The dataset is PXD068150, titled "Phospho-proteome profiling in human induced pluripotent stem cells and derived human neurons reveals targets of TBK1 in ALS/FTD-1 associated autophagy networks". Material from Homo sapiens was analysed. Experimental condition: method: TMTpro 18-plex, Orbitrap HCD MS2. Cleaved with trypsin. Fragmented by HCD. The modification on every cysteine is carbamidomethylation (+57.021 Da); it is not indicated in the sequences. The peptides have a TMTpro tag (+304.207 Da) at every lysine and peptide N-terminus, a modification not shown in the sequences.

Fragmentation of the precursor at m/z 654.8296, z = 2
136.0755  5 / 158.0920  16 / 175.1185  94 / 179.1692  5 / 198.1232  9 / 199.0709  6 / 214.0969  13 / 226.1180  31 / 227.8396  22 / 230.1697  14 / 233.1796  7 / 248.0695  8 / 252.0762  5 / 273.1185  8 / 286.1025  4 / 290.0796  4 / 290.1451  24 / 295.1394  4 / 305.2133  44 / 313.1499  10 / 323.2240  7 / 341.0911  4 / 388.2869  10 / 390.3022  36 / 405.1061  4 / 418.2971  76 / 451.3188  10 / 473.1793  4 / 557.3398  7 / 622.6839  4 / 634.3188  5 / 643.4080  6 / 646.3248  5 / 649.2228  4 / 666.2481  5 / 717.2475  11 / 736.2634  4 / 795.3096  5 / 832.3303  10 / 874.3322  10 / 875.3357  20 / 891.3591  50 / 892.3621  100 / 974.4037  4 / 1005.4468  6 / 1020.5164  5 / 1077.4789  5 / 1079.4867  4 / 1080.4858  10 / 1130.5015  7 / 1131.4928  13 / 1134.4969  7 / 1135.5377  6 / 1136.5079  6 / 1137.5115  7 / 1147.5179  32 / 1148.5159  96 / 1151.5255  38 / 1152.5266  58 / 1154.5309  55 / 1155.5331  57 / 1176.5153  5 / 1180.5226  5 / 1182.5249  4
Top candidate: IPQSCEDR (99%)
Mods: only the fixed ones
Monoisotopic mass: 1307.6464 Da
Precursor error: -1.4 ppm
Explained intensity: 35%
Bonds covered: 4 of 7
Protein: TELO2-interacting protein 2 (TTI2, Q6NXR4)
Measured neutral mass: 1307.645 Da
Peak labels: 158.09 -> y1-17, 175.12 -> y1, 273.12 -> y2-17, 290.15 -> y2, 295.14 -> int(PQS-18), 305.21 -> cleaved tag, 313.15 -> int(PQS), 390.30 -> a1, 405.11 -> int(CED), 418.30 -> b1, 473.18 -> int(PQSC), 643.41 -> b3, 649.22 -> y5-17, 666.25 -> y5, 717.25 -> int(PQSCED), 874.33 -> y7-17, 891.36 -> y7